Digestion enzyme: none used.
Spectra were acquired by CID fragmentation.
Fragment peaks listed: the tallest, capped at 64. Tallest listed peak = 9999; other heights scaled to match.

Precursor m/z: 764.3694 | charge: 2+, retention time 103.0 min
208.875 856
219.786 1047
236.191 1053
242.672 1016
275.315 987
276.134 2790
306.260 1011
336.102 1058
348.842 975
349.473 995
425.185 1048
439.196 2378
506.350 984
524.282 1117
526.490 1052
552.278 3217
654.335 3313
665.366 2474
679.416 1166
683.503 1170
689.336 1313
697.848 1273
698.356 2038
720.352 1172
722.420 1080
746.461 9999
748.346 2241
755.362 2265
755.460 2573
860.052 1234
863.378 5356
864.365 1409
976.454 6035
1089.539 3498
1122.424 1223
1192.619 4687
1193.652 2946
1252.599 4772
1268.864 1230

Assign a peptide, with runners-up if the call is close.
FQYIIDNKGIDSD, confident, 99%

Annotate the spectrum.
276.134 -> b2; 336.102 -> y3; 439.196 -> b3; 524.282 -> a4; 552.278 -> b4; 654.335 -> b11^2; 665.366 -> b5; 689.336 -> b12-NH3^2; 697.848 -> b12^2; 748.346 -> y7; 755.362 -> prec-H2O^2; 863.378 -> y8; 976.454 -> y9; 1089.539 -> y10; 1192.619 -> b10; 1252.599 -> y11

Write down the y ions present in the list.
y3, y7, y8, y9, y10 and y11.

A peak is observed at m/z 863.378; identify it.
m/z: 863.378 | Ion: y8 | Description: the last 8 residues (DNKGIDSD), charge 1+

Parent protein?
Cathepsin S (CTSS, P25774), residues 189 to 201.

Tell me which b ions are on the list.
b2, b3, b4, b5, b10, b11 and b12.